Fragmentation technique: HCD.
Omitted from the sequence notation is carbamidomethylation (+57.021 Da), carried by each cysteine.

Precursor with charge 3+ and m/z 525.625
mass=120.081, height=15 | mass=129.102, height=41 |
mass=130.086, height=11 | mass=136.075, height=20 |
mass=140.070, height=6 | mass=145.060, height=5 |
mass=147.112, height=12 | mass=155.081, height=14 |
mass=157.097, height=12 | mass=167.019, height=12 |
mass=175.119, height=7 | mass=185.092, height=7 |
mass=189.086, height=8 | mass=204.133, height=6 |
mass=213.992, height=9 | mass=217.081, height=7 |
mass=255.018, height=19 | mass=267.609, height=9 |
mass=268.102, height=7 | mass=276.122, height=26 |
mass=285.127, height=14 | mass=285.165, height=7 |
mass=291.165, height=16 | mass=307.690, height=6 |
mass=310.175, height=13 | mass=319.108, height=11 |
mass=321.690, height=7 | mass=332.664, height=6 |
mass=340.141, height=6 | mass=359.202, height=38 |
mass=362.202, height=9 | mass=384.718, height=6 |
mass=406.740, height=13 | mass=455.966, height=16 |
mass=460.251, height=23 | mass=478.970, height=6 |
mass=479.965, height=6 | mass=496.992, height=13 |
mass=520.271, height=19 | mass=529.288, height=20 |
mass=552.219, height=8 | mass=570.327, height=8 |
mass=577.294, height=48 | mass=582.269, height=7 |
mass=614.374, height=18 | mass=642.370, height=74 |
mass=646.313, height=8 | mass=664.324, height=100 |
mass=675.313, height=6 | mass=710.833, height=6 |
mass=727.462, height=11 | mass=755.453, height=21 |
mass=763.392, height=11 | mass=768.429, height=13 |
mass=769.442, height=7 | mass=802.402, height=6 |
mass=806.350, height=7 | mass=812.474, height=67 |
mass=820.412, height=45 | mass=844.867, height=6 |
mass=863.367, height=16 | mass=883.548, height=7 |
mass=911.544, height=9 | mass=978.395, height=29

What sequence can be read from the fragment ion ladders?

Precursor: m/z 525.625; charge: 3+; neutral mass: 1573.853 Da.

From the C-terminus, the y series, with water plus one proton (19.018) as its origin:
y1 147.112: +128.094 = K
y2 204.133: +57.021 = G
y3 291.165: +87.032 = S
y4 362.202: +71.037 = A
y6 520.271: +158.069 = a gap that fits A + S, or G + T (order open)
y7 577.294: +57.023 = G
y8 664.324: +87.030 = S
y9 763.392: +99.068 = V
y10 820.412: +57.020 = G
What remains between the final y ion and the whole peptide (MH+)? 754.45 = an unresolved gap

Reading the b ions from the N-terminus, with a proton (1.007) as the start:
b2 285.165: +284.158 = a gap that fits Q + R (order open)
b4 529.288: +244.123 = a gap that fits F + P, or L/I + M (order open)
b5 642.370: +113.082 = L/I
b6 755.453: +113.083 = L/I
b7 812.474: +57.021 = G
b8 911.544: +99.070 = V

What the steps support is (284.158 Da)(244.123 Da)LLGVSG(158.069 Da)ASGK; they leave the rest open. I and L are not distinguished.

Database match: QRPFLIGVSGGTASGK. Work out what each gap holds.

284.158 = QR (calculated 284.160)
244.123 = PF (calculated 244.121)
158.069 = GT (calculated 158.069)
Calculated mass 1573.858 Da; observed 1573.853 Da.

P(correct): 0.99
Peaks accounted for:
y1 147.11
y2 204.13
y3 291.17
y4 362.20
y6 520.27
y7 577.29
y8 664.32
y8++ 332.66
y9 763.39
y10 820.41
b2 285.17
b4 529.29
b5 642.37
b5++ 321.69
b6 755.45
b7 812.47
b7++ 406.74
b8 911.54
y1-H2O 129.10
y1-NH3 130.09
y8-H2O 646.31
y10-H2O 802.40
a5 614.37
a6 727.46
a8 883.55
internal SG 145.06
internal GV 157.10
Imm-F 120.08